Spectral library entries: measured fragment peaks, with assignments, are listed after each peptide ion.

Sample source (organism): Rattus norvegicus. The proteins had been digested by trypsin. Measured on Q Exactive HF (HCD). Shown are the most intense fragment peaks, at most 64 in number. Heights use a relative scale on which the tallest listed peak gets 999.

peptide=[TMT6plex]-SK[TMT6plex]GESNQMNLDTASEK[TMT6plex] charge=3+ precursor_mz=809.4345
107.967 (72)
217.431 (118)
217.455 (227)
217.476 (70)
230.170 (369) intact tag
304.305 (64)
376.276 (417) y1
430.765 (183) b4^2
505.321 (214) y2
531.306 (296) b6^2
532.240 (111)
554.255 (105)
581.333 (274)
592.352 (663) y3
594.830 (65)
595.334 (681) b7^2
627.311 (58)
646.860 (87)
647.353 (62)
655.830 (61)
660.855 (565) b8^2
663.390 (520) y4
675.322 (58)
684.335 (84)
703.876 (117)
709.367 (57) b9-17^2
709.869 (60) b9-17^2 M+1
717.382 (93)
717.876 (999) b9^2
727.852 (84)
746.411 (77)
760.424 (129)
764.437 (810) y5
774.417 (471) b10^2
798.085 (120)
803.431 (408) precursor-18^3
803.759 (949) precursor-17^3
823.418 (149) b11-17^2
831.434 (60)
831.932 (836) b11^2
860.470 (76)
861.453 (72) y6-18
873.447 (83) b12-18^2
873.948 (101) b12-17^2
879.463 (829) y6
882.460 (250) b12^2
909.467 (101) b13-17^2
917.978 (118) b13^2
992.543 (321) y7
1017.510 (64)
1061.603 (101) b6
1089.577 (61)
1099.058 (72)
1106.591 (347) y8
1117.563 (75)
1126.578 (88)
1134.575 (130)
1135.086 (441)
1137.563 (67)
1189.663 (127) b7
1237.643 (158) y9
1238.630 (78)
1320.700 (59) b8
1434.738 (59) b9
Reliability: 99%

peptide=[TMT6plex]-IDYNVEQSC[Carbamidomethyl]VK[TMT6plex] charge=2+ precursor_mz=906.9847
100.773 (250)
100.781 (68)
100.828 (237)
100.837 (62)
100.884 (114)
107.967 (38)
138.055 (152)
168.066 (105)
173.150 (41)
175.119 (49)
175.156 (41)
176.160 (50)
186.076 (41)
204.087 (115)
230.170 (707) intact tag
248.181 (44)
289.163 (32)
304.304 (38)
314.085 (32)
315.260 (190) a1
343.255 (357) b1
376.276 (478) y1
458.282 (770) b2
473.330 (122)
475.344 (138) y2
593.350 (43) a3
621.345 (150) b3
635.377 (150) y3
638.366 (39)
721.405 (32)
722.407 (217) y4
735.389 (241) b4
806.465 (81) a5
833.440 (64) y5-17
834.458 (234) b5
850.468 (213) y5
866.452 (36)
874.457 (97)
874.966 (999)
876.450 (101)
880.510 (32)
890.444 (34)
897.976 (166) precursor-18^2
898.474 (455) precursor-17^2
963.501 (247) b6
979.512 (268) y6
1078.580 (124) y7
1091.554 (128) b7
1175.590 (38) y8-17
1178.587 (53) b8
1192.623 (135) y8
1338.627 (66) b9
1339.619 (70) b9 M+1
1355.684 (255) y9
1437.686 (90) b10
1455.694 (36)
1470.709 (216) y10
1583.779 (71)
1584.816 (83)
1591.792 (31)
1638.813 (36)
1640.816 (46)
1654.835 (116)
1655.834 (322)
Reliability: 99%

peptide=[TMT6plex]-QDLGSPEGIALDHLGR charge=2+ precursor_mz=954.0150
105.941 (52)
105.998 (196)
106.007 (46)
106.054 (167)
110.072 (66) immonium H
120.081 (93)
136.075 (54)
138.055 (91)
168.066 (67)
175.119 (109) y1
204.087 (161)
216.820 (96)
230.170 (309) intact tag
232.140 (78) y2
248.180 (52)
330.232 (54) a1
345.195 (247)
358.229 (211) b1
376.278 (148)
430.287 (89)
458.282 (307)
473.257 (552) b2
482.284 (999) y4
501.325 (65)
523.308 (70)
529.319 (637)
560.395 (50)
575.285 (56)
586.339 (156) b3
590.355 (61)
643.363 (117) b4
648.392 (139)
654.358 (77)
674.348 (53)
676.388 (749)
730.393 (265) b5
731.387 (69)
737.387 (47)
781.437 (74) y7
782.418 (57)
811.456 (184)
838.454 (57) b14^2
839.451 (739)
875.975 (51)
905.437 (85)
908.471 (136)
923.995 (105)
925.496 (326)
945.010 (280) precursor-18^2
945.505 (448) precursor-17^2
951.539 (123) y9
956.490 (97) b7
957.474 (49)
1013.506 (49) b8
1126.602 (63) b9
1177.634 (207) y11
1264.676 (54) y12
1321.682 (130) y13
1425.742 (378) b12
1434.772 (207) y14
1549.794 (109) y15
1748.930 (50)
1749.899 (96)
1750.896 (122)
Reliability: 99%

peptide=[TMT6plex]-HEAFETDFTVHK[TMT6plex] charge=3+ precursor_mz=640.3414
101.071 (57)
110.072 (354) immonium H
120.081 (252) immonium F
136.076 (417)
159.092 (57)
159.113 (75)
169.134 (324)
175.119 (155)
187.108 (53)
197.129 (130)
230.171 (301) intact tag
232.141 (607)
248.148 (89)
248.181 (320)
251.103 (67)
257.172 (166) y2^2
292.690 (64)
312.669 (265)
332.159 (51)
352.682 (123)
361.196 (999)
367.230 (289) b1
376.276 (389) y1
396.732 (353)
410.730 (597)
427.194 (116)
429.215 (99)
443.283 (92)
444.221 (212)
447.314 (187)
478.266 (97) b2-18
492.262 (160)
495.288 (175)
496.282 (52)
513.336 (268) y2
526.773 (739)
530.252 (139) b7^2
531.253 (353)
535.778 (137)
556.367 (98)
567.310 (66) b3
576.308 (71)
596.334 (71)
608.378 (61)
608.834 (70)
612.404 (92) y3
624.332 (785)
645.305 (52) b9-18^2
669.452 (56)
678.322 (620)
721.388 (52)
732.355 (50)
749.359 (844)
792.459 (106)
800.771 (89)
820.453 (368)
843.427 (74) b5
848.427 (183)
871.806 (67)
935.460 (310)
983.514 (69)
1052.537 (104)
1059.497 (86) b7
1098.525 (211)
Reliability: 99%

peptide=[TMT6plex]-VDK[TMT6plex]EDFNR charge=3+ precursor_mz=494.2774
110.072 (265)
112.087 (78) immonium R-17
120.081 (99) immonium F
136.076 (69)
156.076 (52)
158.092 (56) y1-17
171.092 (58)
173.149 (43)
175.119 (298) y1
175.156 (37)
176.159 (50)
188.160 (39)
216.941 (243)
230.170 (641) intact tag
248.182 (105)
304.301 (62)
329.239 (44) b1
361.752 (61)
375.750 (45)
376.277 (279)
384.755 (48)
393.234 (89)
397.271 (39)
424.254 (53)
432.758 (73)
433.263 (628)
436.232 (204) y3
444.267 (79) b2
465.791 (44) b4^2
466.285 (58)
473.301 (50)
487.310 (43)
488.603 (63) precursor-17^3
489.362 (67)
489.806 (67)
497.291 (59)
497.789 (62)
519.283 (57) y6^2
523.300 (316) b5^2
545.355 (76)
553.833 (66)
562.840 (78)
596.835 (37) b6^2
600.389 (56)
617.421 (285)
626.895 (156)
627.385 (75)
653.848 (109)
654.377 (93)
654.887 (69)
661.858 (87)
662.398 (400)
662.913 (877)
663.413 (999)
687.306 (38)
708.392 (54)
709.385 (42)
732.453 (51)
830.484 (67)
833.493 (49)
1165.668 (40)
1167.666 (116)
1169.670 (57)
1173.692 (53)
Reliability: 99%